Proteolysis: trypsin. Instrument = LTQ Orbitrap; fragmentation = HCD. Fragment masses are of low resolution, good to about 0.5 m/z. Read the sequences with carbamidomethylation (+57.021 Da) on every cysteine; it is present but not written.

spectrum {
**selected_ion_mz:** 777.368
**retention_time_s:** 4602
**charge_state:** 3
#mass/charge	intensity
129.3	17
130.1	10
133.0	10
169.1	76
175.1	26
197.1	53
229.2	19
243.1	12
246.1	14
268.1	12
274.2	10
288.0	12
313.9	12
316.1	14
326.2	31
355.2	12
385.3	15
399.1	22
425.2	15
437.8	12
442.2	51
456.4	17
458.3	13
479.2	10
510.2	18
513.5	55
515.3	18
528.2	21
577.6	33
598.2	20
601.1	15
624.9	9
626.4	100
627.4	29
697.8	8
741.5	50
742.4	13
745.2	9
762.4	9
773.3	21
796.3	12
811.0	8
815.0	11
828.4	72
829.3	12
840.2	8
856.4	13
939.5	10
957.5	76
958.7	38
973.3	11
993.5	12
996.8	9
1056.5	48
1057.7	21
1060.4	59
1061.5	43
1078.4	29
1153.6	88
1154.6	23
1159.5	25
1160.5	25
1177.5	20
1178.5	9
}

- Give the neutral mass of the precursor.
  The m/z less the proton mass (1.00728), all multiplied by 3, is 2329.082 Da.

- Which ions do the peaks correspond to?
  y6+: 626.4
y11+: 1153.6
y9+: 957.5
y8+: 828.4
b10-H2O+: 1060.4
y5+: 513.5
y4+: 442.2
y7+: 741.5
y10+: 1056.5
b10-H2O+ iso1: 1061.5
y11++: 577.6
y6+ iso1: 627.4
b10+: 1078.4
y1+: 175.1
b11-H2O+: 1159.5
y11+ iso1: 1154.6
b7+: 773.3
b11+: 1177.5
y2-NH3+: 229.2
y4-NH3+: 425.2
y2+: 246.1
y7+ iso1: 742.4
b19++: 993.5
y8+ iso1: 829.3
y6++ or b6++: 313.9
b9-H2O+: 973.3
y9++: 479.2
y9-H2O+: 939.5
b11+ iso1: 1178.5

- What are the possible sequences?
  #1 GDMQGHFSMSVPVESDIAPVAR [0.99]

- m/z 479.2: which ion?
  m/z: 479.2 | Ion: y9++ | Description: the last 9 residues (ESDIAPVAR), charge 2+

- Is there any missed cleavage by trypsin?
  Count: 0.

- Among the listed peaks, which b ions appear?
  b7, b10, b11 and b19.